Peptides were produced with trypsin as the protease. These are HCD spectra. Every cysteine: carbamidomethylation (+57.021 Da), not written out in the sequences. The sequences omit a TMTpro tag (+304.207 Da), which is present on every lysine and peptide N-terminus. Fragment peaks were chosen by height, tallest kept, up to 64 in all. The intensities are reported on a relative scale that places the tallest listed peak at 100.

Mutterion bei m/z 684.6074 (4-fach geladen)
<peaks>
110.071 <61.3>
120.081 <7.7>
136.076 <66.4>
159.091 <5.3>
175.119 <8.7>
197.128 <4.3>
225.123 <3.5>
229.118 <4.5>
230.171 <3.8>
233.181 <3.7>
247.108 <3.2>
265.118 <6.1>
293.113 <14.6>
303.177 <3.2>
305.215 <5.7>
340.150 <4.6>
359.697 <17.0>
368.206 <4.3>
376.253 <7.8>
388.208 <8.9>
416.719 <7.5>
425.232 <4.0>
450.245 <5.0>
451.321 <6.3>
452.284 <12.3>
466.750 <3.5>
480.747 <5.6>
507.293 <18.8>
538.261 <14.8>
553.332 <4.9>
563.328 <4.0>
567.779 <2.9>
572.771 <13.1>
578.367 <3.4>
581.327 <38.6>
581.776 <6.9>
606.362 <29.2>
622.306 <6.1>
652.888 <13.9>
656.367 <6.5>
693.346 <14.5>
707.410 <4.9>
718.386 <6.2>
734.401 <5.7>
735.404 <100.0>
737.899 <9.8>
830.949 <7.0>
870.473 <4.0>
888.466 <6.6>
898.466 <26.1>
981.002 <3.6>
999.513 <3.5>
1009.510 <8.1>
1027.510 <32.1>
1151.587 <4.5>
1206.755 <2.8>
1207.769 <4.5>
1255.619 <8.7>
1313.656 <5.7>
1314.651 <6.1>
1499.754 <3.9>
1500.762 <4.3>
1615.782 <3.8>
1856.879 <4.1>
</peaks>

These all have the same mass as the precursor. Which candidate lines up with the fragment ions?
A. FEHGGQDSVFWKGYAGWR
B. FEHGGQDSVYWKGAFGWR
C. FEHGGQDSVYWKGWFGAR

C
How many b and y ions match? 15 for A, 18 for B and 20 for C.

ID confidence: high
Marked peaks: 136.076 is imm(Y) | 110.071 is imm(H) | 581.327 is b2 | 359.697 is b3²⁺ | 538.261 is b7²⁺ | 693.346 is y6 | 572.771 is b8-H2O²⁺ | 452.284 is b1 | 737.899 is y9²⁺ | 388.208 is b4²⁺ | 175.119 is y1 | 1009.510 is y15²⁺ | 120.081 is imm(F) | 416.719 is b5²⁺ | 830.949 is y11²⁺ | 581.776 is b8²⁺ | 888.466 is y12²⁺ | 656.367 is y8²⁺ | 718.386 is b3 | 622.306 is b9-H2O²⁺ | 305.215 is intact tag | 480.747 is b6²⁺ | 159.091 is imm(W) | 450.245 is y4 | 553.332 is a2 | 563.328 is y7²⁺ | 981.002 is y14²⁺ | 303.177 is y3